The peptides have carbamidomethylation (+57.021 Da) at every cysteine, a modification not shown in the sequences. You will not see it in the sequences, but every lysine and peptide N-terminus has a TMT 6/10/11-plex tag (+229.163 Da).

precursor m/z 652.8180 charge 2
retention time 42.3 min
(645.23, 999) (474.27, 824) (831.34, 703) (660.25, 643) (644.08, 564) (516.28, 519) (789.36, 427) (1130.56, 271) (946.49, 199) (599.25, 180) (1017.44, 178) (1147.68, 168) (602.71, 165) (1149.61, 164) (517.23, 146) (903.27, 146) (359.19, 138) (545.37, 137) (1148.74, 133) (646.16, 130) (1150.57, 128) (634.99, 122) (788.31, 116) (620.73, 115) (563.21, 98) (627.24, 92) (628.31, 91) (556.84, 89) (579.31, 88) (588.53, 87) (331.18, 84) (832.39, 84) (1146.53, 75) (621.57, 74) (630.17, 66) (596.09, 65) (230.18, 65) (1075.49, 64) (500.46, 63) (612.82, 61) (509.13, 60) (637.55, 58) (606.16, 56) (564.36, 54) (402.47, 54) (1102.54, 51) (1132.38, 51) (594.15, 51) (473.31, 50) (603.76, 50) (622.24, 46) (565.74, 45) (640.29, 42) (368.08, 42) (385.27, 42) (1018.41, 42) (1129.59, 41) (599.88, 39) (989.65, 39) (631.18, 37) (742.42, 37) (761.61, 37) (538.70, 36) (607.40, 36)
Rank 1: EDADENNLR
Estimated confidence: almost certain
Modified residues: only the fixed ones; Precursor error: +0.6 ppm; Matched intensity: 65%; Bonds covered: 8 of 8; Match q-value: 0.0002; Protein's organism: Paratrimastix pyriformis; Order taken from the database: none
Ion assignments: y4 (516.28), y5 (645.23), y7 (831.34), y8 (946.49), b1 (359.19), b2 (474.27), b3 (545.37), b4 (660.25), b5 (789.36), b6 (903.27), b7 (1017.44), b8 (1130.56), y3-NH3 (385.27), y5-H2O (627.24), y6-H2O (742.42), a1 (331.18), a8 (1102.54), parent-H2O++ (644.08), y5 isotope (646.16), y7 isotope (832.39), b7 isotope (1018.41)

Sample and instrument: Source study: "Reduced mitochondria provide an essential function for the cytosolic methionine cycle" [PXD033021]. Taxonomy: Paratrimastix pyriformis. Recorded for this sample: material: cells; tmt channels: differential centrifugation subcellular fractions (LOPIT). Proteolysis: trypsin. Which instrument and fragmentation? Orbitrap Fusion and CID. Fragments were measured at unit resolution, so match them within 0.5 m/z.